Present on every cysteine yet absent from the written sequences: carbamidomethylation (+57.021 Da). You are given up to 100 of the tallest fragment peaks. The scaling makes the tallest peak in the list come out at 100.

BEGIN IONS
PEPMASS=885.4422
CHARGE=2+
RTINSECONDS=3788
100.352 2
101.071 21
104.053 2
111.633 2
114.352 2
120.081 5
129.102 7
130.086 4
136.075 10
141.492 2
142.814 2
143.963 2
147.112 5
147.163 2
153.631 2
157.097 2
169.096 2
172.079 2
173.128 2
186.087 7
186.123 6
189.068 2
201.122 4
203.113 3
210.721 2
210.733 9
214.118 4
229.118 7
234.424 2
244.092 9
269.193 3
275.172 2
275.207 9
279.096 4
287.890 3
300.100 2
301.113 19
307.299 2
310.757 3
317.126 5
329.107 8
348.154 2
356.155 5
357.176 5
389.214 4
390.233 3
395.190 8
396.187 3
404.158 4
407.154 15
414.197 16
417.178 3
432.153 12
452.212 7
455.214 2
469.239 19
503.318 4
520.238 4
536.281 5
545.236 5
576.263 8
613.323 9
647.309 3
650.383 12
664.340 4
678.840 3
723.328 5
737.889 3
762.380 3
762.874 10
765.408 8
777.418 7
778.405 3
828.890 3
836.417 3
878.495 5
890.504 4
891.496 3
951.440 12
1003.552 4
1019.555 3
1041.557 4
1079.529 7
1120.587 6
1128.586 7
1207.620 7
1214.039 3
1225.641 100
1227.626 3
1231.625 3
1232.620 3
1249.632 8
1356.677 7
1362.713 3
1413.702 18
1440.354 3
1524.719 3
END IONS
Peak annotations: y10 at 1225.641, imm Q at 101.071, internal-DQG at 301.113, y12 at 1413.702, b4 at 414.197, y5 at 650.383, internal-DQGM at 432.153, y13-NH3++ at 762.874, imm Y at 136.075, internal-DQ at 244.092, y2 at 275.207, y10++ at 613.323, internal-PSYLD at 576.263, y6 at 765.408, internal-QG at 186.087, y1-H2O at 129.102, y10-H2O at 1207.620, b2 at 229.118, y11 at 1356.677, y9 at 1128.586, internal-PSYLDF at 723.328, internal-QGM at 317.126, b3 at 357.176, b5 at 545.236, y1 at 147.112, y7 at 878.495, imm F at 120.081, y4 at 503.318, a2 at 201.122, y1-NH3 at 130.086, y8 at 1041.557, y3 at 390.233, y13-H2O++ at 762.380, y11++ at 678.840, y14++ at 828.890, b4-H2O at 396.187, imm M at 104.053, internal-PSY at 348.154, internal-GM at 189.068
Best hit: IDQGMPSYLDFLDKK 99%
Cleavages seen: 14 of 14
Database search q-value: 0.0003
Precursor neutral mass: 1768.870 Da

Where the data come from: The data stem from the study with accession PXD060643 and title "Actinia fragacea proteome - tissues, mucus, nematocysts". The sample was prepared from Actinia fragacea. The sample: extract: SDT buffer protein extract, trypsin digest. Digestion was done with trypsin. The data come from Q Exactive HF.